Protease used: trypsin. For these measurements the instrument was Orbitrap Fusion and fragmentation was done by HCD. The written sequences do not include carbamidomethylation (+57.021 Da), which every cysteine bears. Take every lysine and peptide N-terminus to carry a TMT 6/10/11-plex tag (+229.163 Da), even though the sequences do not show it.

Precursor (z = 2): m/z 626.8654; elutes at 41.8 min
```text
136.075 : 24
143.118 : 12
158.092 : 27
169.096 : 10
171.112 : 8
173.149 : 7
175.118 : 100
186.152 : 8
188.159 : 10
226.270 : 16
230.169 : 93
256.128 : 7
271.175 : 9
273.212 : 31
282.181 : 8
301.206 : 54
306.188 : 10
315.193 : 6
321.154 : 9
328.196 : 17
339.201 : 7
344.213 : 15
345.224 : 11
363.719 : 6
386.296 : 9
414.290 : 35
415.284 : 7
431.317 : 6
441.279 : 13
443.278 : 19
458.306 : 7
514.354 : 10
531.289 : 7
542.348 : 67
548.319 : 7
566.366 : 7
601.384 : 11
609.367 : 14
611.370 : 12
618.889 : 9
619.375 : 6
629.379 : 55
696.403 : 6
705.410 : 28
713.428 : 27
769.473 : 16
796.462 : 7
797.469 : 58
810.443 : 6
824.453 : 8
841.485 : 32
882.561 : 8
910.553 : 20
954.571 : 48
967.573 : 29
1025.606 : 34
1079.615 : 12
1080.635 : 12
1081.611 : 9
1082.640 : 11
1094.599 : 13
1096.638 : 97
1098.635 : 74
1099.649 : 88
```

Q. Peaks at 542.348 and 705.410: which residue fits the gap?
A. Gap: 163.062 | Match: tyrosine (Y) | Residue mass: 163.063

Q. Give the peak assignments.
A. 136.08 [imm. Y]; 158.09 [y1-NH3]; 175.12 [y1]; 230.17 [intact tag]; 321.15 [y2-NH3]; 344.21 [b1]; 415.28 [a2]; 443.28 [b2]; 514.35 [a3]; 531.29 [y4-NH3]; 542.35 [b3]; 548.32 [y4]; 705.41 [b4]; 810.44 [y6]

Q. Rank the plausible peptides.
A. NVVYPLYR
How sure: 99%
Other contenders: none

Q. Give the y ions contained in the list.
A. y1, y4 and y6.

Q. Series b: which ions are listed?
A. b1, b2, b3 and b4.

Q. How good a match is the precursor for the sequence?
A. Theoretical m/z = 626.8662, thus error = -1.3 ppm.

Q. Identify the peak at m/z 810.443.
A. The m/z 810.443 peak is y6, meaning the last 6 residues (VYPLYR), charge 1+.